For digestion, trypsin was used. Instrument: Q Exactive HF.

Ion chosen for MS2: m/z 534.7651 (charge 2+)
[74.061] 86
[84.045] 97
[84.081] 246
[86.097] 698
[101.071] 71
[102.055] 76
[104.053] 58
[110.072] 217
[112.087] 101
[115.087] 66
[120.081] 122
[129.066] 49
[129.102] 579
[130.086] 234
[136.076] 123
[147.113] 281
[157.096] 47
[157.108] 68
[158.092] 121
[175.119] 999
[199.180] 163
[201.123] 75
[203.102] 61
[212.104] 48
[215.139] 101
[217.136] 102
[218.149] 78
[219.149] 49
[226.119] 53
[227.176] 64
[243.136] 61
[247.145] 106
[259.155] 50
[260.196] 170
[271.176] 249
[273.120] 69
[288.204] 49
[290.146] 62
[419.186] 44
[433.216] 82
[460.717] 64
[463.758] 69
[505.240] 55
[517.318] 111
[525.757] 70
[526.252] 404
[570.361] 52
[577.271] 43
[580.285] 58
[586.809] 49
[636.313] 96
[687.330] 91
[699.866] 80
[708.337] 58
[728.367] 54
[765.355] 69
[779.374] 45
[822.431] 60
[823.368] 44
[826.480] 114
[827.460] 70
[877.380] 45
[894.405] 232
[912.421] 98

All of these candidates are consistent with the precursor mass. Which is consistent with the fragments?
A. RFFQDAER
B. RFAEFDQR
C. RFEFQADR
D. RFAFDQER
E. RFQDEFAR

Candidate C. Matched b and y fragment ions: 4 for A, 4 for B, 10 for C, 4 for D and 5 for E.

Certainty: 99%
Peaks accounted for: 84.045 imm. E-H2O | 101.071 imm. Q | 102.055 imm. E | 112.087 imm. R-NH3 | 120.081 imm. F | 157.108 y1-H2O | 158.092 y1-NH3 | 175.119 y1 | 273.120 y2-NH3 | 290.146 y2 | 433.216 b3 | 525.757 precursor-H2O++ | 526.252 precursor-NH3++ | 580.285 b4 | 636.313 y5 | 708.337 b5 | 765.355 y6 | 779.374 b6 | 877.380 b7-NH3 | 894.405 b7 | 912.421 y7